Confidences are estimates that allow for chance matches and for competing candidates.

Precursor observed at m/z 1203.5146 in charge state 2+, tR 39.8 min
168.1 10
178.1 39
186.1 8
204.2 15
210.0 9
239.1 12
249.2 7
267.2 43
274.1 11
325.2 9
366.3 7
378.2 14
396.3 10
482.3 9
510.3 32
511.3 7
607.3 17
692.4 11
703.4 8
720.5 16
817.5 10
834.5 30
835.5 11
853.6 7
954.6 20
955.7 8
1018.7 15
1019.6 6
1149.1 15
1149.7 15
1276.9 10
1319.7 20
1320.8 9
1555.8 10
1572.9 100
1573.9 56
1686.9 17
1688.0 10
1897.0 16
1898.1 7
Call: HEENPINPGVGQC[+57.0215]C[+57.0215]TSSYSNR, probable, 90%
Monoisotopic mass: 2405.0125 Da
Intensity explained: 70%
Backbone bonds with an ion: 7 of 20
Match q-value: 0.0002
Observed mass: 2405.015 Da
Order not shown by the fragments: H1-E2, P8-V10, G11-R21
Marked peaks: 1319.7 [y(11)], 1572.9 [y(14)], 1686.9 [y(15)], 1897.0 [y(17)], 267.2 [b(2)], 396.3 [b(3)], 510.3 [b(4)], 607.3 [b(5)], 720.5 [b(6)], 834.5 [b(7)], 1555.8 [y(14)-NH3], 249.2 [b(2)-H2O], 378.2 [b(3)-H2O], 703.4 [b(6)-NH3], 817.5 [b(7)-NH3], 239.1 [a(2)], 482.3 [a(4)], 692.4 [a(6)], 511.3 [b(4) isotope], 835.5 [b(7) isotope], 1320.8 [y(11) isotope], 1573.9 [y(14) isotope], 1688.0 [y(15) isotope], 1898.1 [y(17) isotope]

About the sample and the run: The protease here was trypsin. Fragmented by HCD. Fragment tolerance: 0.5 m/z.